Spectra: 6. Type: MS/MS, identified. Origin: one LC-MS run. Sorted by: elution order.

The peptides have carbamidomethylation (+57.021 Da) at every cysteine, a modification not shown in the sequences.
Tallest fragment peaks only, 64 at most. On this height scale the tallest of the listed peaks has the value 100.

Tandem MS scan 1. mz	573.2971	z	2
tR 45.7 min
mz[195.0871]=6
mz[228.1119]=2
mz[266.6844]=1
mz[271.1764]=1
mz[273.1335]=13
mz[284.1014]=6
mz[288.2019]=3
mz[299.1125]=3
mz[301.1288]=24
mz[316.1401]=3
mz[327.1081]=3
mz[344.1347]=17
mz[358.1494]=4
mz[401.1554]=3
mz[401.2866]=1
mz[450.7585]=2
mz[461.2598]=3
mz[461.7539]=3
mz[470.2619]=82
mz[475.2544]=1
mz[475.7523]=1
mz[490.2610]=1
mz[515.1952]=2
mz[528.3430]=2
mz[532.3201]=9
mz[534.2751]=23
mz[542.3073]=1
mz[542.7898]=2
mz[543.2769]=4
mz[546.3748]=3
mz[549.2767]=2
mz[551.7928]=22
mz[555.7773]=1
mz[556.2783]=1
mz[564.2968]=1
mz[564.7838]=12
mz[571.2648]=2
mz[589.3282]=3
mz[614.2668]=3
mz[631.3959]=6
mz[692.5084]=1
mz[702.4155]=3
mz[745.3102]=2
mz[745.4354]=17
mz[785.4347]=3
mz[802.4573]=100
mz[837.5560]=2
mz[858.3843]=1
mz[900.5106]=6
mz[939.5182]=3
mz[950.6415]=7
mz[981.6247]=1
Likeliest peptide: (+43.01)-YHGNVMLLR [secure]
Monoisotopic mass: 1144.5811 Da
Precursor mass error: -1.3 ppm
Peak identities:
mz[195.0871]=6 <HG internal>
mz[228.1119]=2 <?>
mz[266.6844]=1 <?>
mz[271.1764]=1 <y2-NH3>
mz[273.1335]=13 <?>
mz[284.1014]=6 <?>
mz[288.2019]=3 <y2>
mz[299.1125]=3 <?>
mz[301.1288]=24 <?>
mz[316.1401]=3 <a2>
mz[327.1081]=3 <?>
mz[344.1347]=17 <b2>
mz[358.1494]=4 <?>
mz[401.1554]=3 <b3>
mz[401.2866]=1 <y3>
mz[450.7585]=2 <?>
mz[461.2598]=3 <?>
mz[461.7539]=3 <y8-NH3^2>
mz[470.2619]=82 <y8^2>
mz[475.2544]=1 <?>
mz[475.7523]=1 <?>
mz[490.2610]=1 <?>
mz[515.1952]=2 <b4>
mz[528.3430]=2 <?>
mz[532.3201]=9 <y4>
mz[534.2751]=23 <?>
mz[542.3073]=1 <?>
mz[542.7898]=2 <?>
mz[543.2769]=4 <?>
mz[546.3748]=3 <?>
mz[549.2767]=2 <?>
mz[551.7928]=22 <?>
mz[555.7773]=1 <?>
mz[556.2783]=1 <?>
mz[564.2968]=1 <precursor-H2O^2>
mz[564.7838]=12 <precursor-NH3^2>
mz[571.2648]=2 <?>
mz[589.3282]=3 <?>
mz[614.2668]=3 <b5>
mz[631.3959]=6 <y5>
mz[692.5084]=1 <?>
mz[702.4155]=3 <?>
mz[745.3102]=2 <b6>
mz[745.4354]=17 <y6>
mz[785.4347]=3 <y7-NH3>
mz[802.4573]=100 <y7>
mz[837.5560]=2 <?>
mz[858.3843]=1 <b7>
mz[900.5106]=6 <?>
mz[939.5182]=3 <y8>
mz[950.6415]=7 <?>
mz[981.6247]=1 <?>

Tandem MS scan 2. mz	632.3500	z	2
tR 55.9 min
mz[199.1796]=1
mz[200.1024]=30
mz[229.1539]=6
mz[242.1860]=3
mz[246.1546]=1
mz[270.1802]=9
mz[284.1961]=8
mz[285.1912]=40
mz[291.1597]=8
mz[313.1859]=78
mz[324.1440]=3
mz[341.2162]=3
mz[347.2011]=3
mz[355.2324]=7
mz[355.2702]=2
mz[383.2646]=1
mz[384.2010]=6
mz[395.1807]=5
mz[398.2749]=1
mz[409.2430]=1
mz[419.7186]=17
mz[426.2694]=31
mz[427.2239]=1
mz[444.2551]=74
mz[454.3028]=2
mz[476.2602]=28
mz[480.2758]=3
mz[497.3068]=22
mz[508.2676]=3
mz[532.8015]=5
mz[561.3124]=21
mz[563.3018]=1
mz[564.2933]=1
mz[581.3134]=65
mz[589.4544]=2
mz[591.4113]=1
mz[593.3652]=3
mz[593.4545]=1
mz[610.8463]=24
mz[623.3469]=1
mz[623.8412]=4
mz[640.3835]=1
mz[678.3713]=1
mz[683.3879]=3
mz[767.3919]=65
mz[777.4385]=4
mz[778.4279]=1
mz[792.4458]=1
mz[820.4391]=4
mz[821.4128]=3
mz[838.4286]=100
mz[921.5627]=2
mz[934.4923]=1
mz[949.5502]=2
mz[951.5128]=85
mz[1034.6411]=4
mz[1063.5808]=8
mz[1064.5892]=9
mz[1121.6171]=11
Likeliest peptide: (+43.01)-VGIIAWHPTAR [secure]
Monoisotopic mass: 1262.6884 Da
Precursor mass error: -2.3 ppm
Peak identities:
mz[199.1796]=1 <?>
mz[200.1024]=30 <b2>
mz[229.1539]=6 <?>
mz[242.1860]=3 <?>
mz[246.1546]=1 <y2>
mz[270.1802]=9 <?>
mz[284.1961]=8 <GII internal>
mz[285.1912]=40 <a3>
mz[291.1597]=8 <y5^2>
mz[313.1859]=78 <b3>
mz[324.1440]=3 <WH internal>
mz[341.2162]=3 <?>
mz[347.2011]=3 <y3>
mz[355.2324]=7 <GIIA internal>
mz[355.2702]=2 <?>
mz[383.2646]=1 <?>
mz[384.2010]=6 <y6^2>
mz[395.1807]=5 <AWH internal>
mz[398.2749]=1 <a4>
mz[409.2430]=1 <?>
mz[419.7186]=17 <y7^2>
mz[426.2694]=31 <b4>
mz[427.2239]=1 <y4-NH3>
mz[444.2551]=74 <y4>
mz[454.3028]=2 <?>
mz[476.2602]=28 <y8^2>
mz[480.2758]=3 <?>
mz[497.3068]=22 <b5>
mz[508.2676]=3 <IAWH internal>
mz[532.8015]=5 <y9^2>
mz[561.3124]=21 <y10^2>
mz[563.3018]=1 <y5-H2O>
mz[564.2933]=1 <?>
mz[581.3134]=65 <y5>
mz[589.4544]=2 <?>
mz[591.4113]=1 <?>
mz[593.3652]=3 <?>
mz[593.4545]=1 <?>
mz[610.8463]=24 <?>
mz[623.3469]=1 <precursor-H2O^2>
mz[623.8412]=4 <precursor-NH3^2>
mz[640.3835]=1 <?>
mz[678.3713]=1 <?>
mz[683.3879]=3 <b6>
mz[767.3919]=65 <y6>
mz[777.4385]=4 <?>
mz[778.4279]=1 <?>
mz[792.4458]=1 <a7>
mz[820.4391]=4 <b7>
mz[821.4128]=3 <?>
mz[838.4286]=100 <y7>
mz[921.5627]=2 <?>
mz[934.4923]=1 <y8-NH3>
mz[949.5502]=2 <?>
mz[951.5128]=85 <y8>
mz[1034.6411]=4 <?>
mz[1063.5808]=8 <?>
mz[1064.5892]=9 <y9>
mz[1121.6171]=11 <y10>

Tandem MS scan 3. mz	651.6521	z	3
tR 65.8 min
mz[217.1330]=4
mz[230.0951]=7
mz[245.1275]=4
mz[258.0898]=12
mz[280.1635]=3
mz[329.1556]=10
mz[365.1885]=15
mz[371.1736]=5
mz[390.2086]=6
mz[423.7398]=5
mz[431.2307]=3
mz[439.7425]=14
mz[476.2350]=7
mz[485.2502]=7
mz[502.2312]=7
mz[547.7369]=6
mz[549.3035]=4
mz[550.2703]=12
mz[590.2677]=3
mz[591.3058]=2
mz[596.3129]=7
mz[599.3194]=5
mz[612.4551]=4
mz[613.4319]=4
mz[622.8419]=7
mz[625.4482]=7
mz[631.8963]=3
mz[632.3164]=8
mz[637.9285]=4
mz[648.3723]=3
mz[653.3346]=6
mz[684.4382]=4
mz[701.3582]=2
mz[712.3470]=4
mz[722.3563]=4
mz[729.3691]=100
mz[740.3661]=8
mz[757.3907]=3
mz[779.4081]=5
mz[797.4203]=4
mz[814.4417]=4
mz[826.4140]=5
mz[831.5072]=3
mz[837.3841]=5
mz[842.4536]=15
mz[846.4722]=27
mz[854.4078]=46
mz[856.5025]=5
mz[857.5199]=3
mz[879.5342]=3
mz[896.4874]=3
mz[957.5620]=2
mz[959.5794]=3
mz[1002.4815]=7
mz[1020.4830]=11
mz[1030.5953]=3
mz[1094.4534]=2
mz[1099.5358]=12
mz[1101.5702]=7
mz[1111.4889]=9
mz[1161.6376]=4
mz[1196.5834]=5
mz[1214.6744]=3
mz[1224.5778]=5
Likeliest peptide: (+43.01)-ERPGLGSNPCIPFFYR [secure]
Monoisotopic mass: 1951.9363 Da
Precursor mass error: -0.9 ppm
Peak identities:
mz[217.1330]=4 <PF-CO internal>
mz[230.0951]=7 <PC-CO internal>
mz[245.1275]=4 <PF internal>
mz[258.0898]=12 <PC internal>
mz[280.1635]=3 <?>
mz[329.1556]=10 <b2>
mz[365.1885]=15 <y5^2>
mz[371.1736]=5 <PCI internal>
mz[390.2086]=6 <?>
mz[423.7398]=5 <?>
mz[431.2307]=3 <?>
mz[439.7425]=14 <?>
mz[476.2350]=7 <b9^2>
mz[485.2502]=7 <y3>
mz[502.2312]=7 <?>
mz[547.7369]=6 <b10-NH3^2>
mz[549.3035]=4 <?>
mz[550.2703]=12 <y8^2>
mz[590.2677]=3 <?>
mz[591.3058]=2 <?>
mz[596.3129]=7 <b5>
mz[599.3194]=5 <?>
mz[612.4551]=4 <?>
mz[613.4319]=4 <?>
mz[622.8419]=7 <?>
mz[625.4482]=7 <?>
mz[631.8963]=3 <?>
mz[632.3164]=8 <y4>
mz[637.9285]=4 <?>
mz[648.3723]=3 <?>
mz[653.3346]=6 <b6>
mz[684.4382]=4 <?>
mz[701.3582]=2 <?>
mz[712.3470]=4 <y5-NH3>
mz[722.3563]=4 <b7-H2O>
mz[729.3691]=100 <y5>
mz[740.3661]=8 <b7>
mz[757.3907]=3 <?>
mz[779.4081]=5 <?>
mz[797.4203]=4 <?>
mz[814.4417]=4 <?>
mz[826.4140]=5 <a8>
mz[831.5072]=3 <?>
mz[837.3841]=5 <b8-NH3>
mz[842.4536]=15 <y6>
mz[846.4722]=27 <?>
mz[854.4078]=46 <b8>
mz[856.5025]=5 <?>
mz[857.5199]=3 <?>
mz[879.5342]=3 <?>
mz[896.4874]=3 <?>
mz[957.5620]=2 <?>
mz[959.5794]=3 <?>
mz[1002.4815]=7 <y7>
mz[1020.4830]=11 <?>
mz[1030.5953]=3 <?>
mz[1094.4534]=2 <?>
mz[1099.5358]=12 <y8>
mz[1101.5702]=7 <?>
mz[1111.4889]=9 <b10>
mz[1161.6376]=4 <?>
mz[1196.5834]=5 <a11>
mz[1214.6744]=3 <?>
mz[1224.5778]=5 <b11>

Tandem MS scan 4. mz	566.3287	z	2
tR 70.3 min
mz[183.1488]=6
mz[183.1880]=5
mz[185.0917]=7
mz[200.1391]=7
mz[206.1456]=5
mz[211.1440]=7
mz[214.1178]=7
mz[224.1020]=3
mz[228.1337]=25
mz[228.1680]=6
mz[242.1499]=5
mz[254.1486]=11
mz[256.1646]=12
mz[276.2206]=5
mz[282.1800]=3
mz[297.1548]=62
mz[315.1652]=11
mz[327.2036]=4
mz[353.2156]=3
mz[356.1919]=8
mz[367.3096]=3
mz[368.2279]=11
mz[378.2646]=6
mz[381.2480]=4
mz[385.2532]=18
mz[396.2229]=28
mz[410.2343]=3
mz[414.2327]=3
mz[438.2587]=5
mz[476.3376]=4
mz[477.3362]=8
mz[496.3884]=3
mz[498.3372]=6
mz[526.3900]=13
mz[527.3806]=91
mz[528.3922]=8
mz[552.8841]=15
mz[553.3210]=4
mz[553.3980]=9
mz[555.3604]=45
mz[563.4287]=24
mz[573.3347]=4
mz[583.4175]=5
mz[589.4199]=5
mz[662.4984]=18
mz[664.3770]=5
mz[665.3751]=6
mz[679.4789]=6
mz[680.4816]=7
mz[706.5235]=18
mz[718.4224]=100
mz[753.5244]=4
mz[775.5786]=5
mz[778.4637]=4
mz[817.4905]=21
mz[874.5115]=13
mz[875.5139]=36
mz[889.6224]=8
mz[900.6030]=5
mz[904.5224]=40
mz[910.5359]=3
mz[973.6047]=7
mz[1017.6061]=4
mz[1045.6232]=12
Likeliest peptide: (+43.01)-ALSVYGLPIR [secure]
Monoisotopic mass: 1130.6448 Da
Precursor mass error: -1.7 ppm
Peak identities:
mz[183.1488]=6 <LP-CO internal>
mz[183.1880]=5 <?>
mz[185.0917]=7 <?>
mz[200.1391]=7 <a2>
mz[206.1456]=5 <?>
mz[211.1440]=7 <LP internal>
mz[214.1178]=7 <?>
mz[224.1020]=3 <?>
mz[228.1337]=25 <b2>
mz[228.1680]=6 <?>
mz[242.1499]=5 <?>
mz[254.1486]=11 <?>
mz[256.1646]=12 <?>
mz[276.2206]=5 <?>
mz[282.1800]=3 <?>
mz[297.1548]=62 <b3-H2O>
mz[315.1652]=11 <b3>
mz[327.2036]=4 <?>
mz[353.2156]=3 <?>
mz[356.1919]=8 <?>
mz[367.3096]=3 <?>
mz[368.2279]=11 <y3-NH3>
mz[378.2646]=6 <?>
mz[381.2480]=4 <GLPI internal>
mz[385.2532]=18 <y3>
mz[396.2229]=28 <b4-H2O>
mz[410.2343]=3 <?>
mz[414.2327]=3 <b4>
mz[438.2587]=5 <?>
mz[476.3376]=4 <?>
mz[477.3362]=8 <?>
mz[496.3884]=3 <?>
mz[498.3372]=6 <y4>
mz[526.3900]=13 <?>
mz[527.3806]=91 <?>
mz[528.3922]=8 <?>
mz[552.8841]=15 <?>
mz[553.3210]=4 <?>
mz[553.3980]=9 <?>
mz[555.3604]=45 <y5>
mz[563.4287]=24 <?>
mz[573.3347]=4 <?>
mz[583.4175]=5 <?>
mz[589.4199]=5 <?>
mz[662.4984]=18 <?>
mz[664.3770]=5 <?>
mz[665.3751]=6 <?>
mz[679.4789]=6 <?>
mz[680.4816]=7 <?>
mz[706.5235]=18 <?>
mz[718.4224]=100 <y6>
mz[753.5244]=4 <?>
mz[775.5786]=5 <?>
mz[778.4637]=4 <?>
mz[817.4905]=21 <y7>
mz[874.5115]=13 <?>
mz[875.5139]=36 <?>
mz[889.6224]=8 <?>
mz[900.6030]=5 <?>
mz[904.5224]=40 <y8>
mz[910.5359]=3 <?>
mz[973.6047]=7 <?>
mz[1017.6061]=4 <y9>
mz[1045.6232]=12 <?>

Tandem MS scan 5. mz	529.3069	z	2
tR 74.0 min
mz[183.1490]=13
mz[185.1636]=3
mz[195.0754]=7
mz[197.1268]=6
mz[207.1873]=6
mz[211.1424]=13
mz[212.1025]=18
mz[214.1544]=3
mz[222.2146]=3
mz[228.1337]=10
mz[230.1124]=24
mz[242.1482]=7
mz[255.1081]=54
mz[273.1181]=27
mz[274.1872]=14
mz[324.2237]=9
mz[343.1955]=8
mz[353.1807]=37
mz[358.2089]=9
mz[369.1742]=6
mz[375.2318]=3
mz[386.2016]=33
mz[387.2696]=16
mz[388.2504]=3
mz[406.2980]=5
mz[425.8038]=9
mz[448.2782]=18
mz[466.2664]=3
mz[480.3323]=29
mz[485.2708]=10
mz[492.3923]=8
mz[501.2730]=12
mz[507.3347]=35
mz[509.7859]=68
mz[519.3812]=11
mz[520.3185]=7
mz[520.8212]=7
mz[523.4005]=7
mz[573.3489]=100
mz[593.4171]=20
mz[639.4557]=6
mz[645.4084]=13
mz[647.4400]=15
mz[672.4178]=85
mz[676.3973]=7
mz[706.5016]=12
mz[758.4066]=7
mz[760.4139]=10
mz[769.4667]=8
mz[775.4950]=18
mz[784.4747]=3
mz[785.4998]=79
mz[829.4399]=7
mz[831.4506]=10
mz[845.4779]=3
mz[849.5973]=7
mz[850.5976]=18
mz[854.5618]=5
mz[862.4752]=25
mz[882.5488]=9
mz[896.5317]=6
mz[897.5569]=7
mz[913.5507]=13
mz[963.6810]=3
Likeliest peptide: (+43.01)-TQLVWLVR [probable]
Monoisotopic mass: 1056.6080 Da
Precursor mass error: -8.3 ppm
Peak identities:
mz[183.1490]=13 <?>
mz[185.1636]=3 <?>
mz[195.0754]=7 <?>
mz[197.1268]=6 <?>
mz[207.1873]=6 <?>
mz[211.1424]=13 <?>
mz[212.1025]=18 <?>
mz[214.1544]=3 <QL-CO internal>
mz[222.2146]=3 <?>
mz[228.1337]=10 <?>
mz[230.1124]=24 <?>
mz[242.1482]=7 <QL internal>
mz[255.1081]=54 <b2-H2O>
mz[273.1181]=27 <b2>
mz[274.1872]=14 <y2>
mz[324.2237]=9 <?>
mz[343.1955]=8 <?>
mz[353.1807]=37 <?>
mz[358.2089]=9 <a3>
mz[369.1742]=6 <b3-NH3>
mz[375.2318]=3 <?>
mz[386.2016]=33 <b3>
mz[387.2696]=16 <y3>
mz[388.2504]=3 <?>
mz[406.2980]=5 <?>
mz[425.8038]=9 <?>
mz[448.2782]=18 <?>
mz[466.2664]=3 <?>
mz[480.3323]=29 <?>
mz[485.2708]=10 <b4>
mz[492.3923]=8 <?>
mz[501.2730]=12 <?>
mz[507.3347]=35 <?>
mz[509.7859]=68 <?>
mz[519.3812]=11 <?>
mz[520.3185]=7 <?>
mz[520.8212]=7 <?>
mz[523.4005]=7 <?>
mz[573.3489]=100 <y4>
mz[593.4171]=20 <?>
mz[639.4557]=6 <?>
mz[645.4084]=13 <?>
mz[647.4400]=15 <?>
mz[672.4178]=85 <y5>
mz[676.3973]=7 <?>
mz[706.5016]=12 <?>
mz[758.4066]=7 <?>
mz[760.4139]=10 <?>
mz[769.4667]=8 <?>
mz[775.4950]=18 <?>
mz[784.4747]=3 <?>
mz[785.4998]=79 <y6>
mz[829.4399]=7 <?>
mz[831.4506]=10 <?>
mz[845.4779]=3 <?>
mz[849.5973]=7 <?>
mz[850.5976]=18 <?>
mz[854.5618]=5 <?>
mz[862.4752]=25 <?>
mz[882.5488]=9 <?>
mz[896.5317]=6 <y7-NH3>
mz[897.5569]=7 <?>
mz[913.5507]=13 <y7>
mz[963.6810]=3 <?>

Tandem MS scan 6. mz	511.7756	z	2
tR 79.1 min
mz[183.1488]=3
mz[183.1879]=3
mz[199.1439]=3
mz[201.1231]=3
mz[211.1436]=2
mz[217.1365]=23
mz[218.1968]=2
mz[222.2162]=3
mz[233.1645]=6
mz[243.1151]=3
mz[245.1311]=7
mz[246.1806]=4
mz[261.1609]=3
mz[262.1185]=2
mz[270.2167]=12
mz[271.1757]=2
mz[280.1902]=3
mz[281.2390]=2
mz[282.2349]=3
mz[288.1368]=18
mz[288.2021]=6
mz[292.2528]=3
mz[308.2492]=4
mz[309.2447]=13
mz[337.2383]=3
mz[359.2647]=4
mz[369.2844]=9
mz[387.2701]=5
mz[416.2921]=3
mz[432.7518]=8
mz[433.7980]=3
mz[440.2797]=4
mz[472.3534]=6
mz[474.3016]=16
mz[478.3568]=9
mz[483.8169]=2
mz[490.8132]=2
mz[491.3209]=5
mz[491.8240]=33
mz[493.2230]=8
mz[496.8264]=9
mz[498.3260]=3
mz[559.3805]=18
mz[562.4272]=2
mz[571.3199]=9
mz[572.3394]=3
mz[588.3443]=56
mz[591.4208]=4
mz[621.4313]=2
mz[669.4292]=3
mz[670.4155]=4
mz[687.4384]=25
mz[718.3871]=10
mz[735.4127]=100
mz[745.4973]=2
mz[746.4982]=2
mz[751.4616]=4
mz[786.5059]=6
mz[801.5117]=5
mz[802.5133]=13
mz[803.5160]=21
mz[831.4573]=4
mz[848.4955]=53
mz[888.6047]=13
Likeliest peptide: (+43.01)-MLFNSVLR [secure]
Monoisotopic mass: 1021.5379 Da
Precursor mass error: -1.2 ppm
Peak identities:
mz[183.1488]=3 <?>
mz[183.1879]=3 <?>
mz[199.1439]=3 <?>
mz[201.1231]=3 <?>
mz[211.1436]=2 <?>
mz[217.1365]=23 <?>
mz[218.1968]=2 <?>
mz[222.2162]=3 <?>
mz[233.1645]=6 <LF-CO internal>
mz[243.1151]=3 <?>
mz[245.1311]=7 <?>
mz[246.1806]=4 <?>
mz[261.1609]=3 <LF internal>
mz[262.1185]=2 <FN internal>
mz[270.2167]=12 <?>
mz[271.1757]=2 <y2-NH3>
mz[280.1902]=3 <?>
mz[281.2390]=2 <?>
mz[282.2349]=3 <?>
mz[288.1368]=18 <b2>
mz[288.2021]=6 <y2>
mz[292.2528]=3 <?>
mz[308.2492]=4 <?>
mz[309.2447]=13 <?>
mz[337.2383]=3 <?>
mz[359.2647]=4 <?>
mz[369.2844]=9 <?>
mz[387.2701]=5 <y3>
mz[416.2921]=3 <?>
mz[432.7518]=8 <?>
mz[433.7980]=3 <?>
mz[440.2797]=4 <?>
mz[472.3534]=6 <?>
mz[474.3016]=16 <y4>
mz[478.3568]=9 <?>
mz[483.8169]=2 <?>
mz[490.8132]=2 <?>
mz[491.3209]=5 <?>
mz[491.8240]=33 <?>
mz[493.2230]=8 <?>
mz[496.8264]=9 <?>
mz[498.3260]=3 <?>
mz[559.3805]=18 <?>
mz[562.4272]=2 <?>
mz[571.3199]=9 <y5-NH3>
mz[572.3394]=3 <?>
mz[588.3443]=56 <y5>
mz[591.4208]=4 <?>
mz[621.4313]=2 <?>
mz[669.4292]=3 <?>
mz[670.4155]=4 <?>
mz[687.4384]=25 <?>
mz[718.3871]=10 <y6-NH3>
mz[735.4127]=100 <y6>
mz[745.4973]=2 <?>
mz[746.4982]=2 <?>
mz[751.4616]=4 <?>
mz[786.5059]=6 <?>
mz[801.5117]=5 <?>
mz[802.5133]=13 <?>
mz[803.5160]=21 <?>
mz[831.4573]=4 <?>
mz[848.4955]=53 <y7>
mz[888.6047]=13 <?>

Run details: The sample was taken from Homo sapiens. Proteins were subjected to digestion with trypsin. Dissociation method: HCD.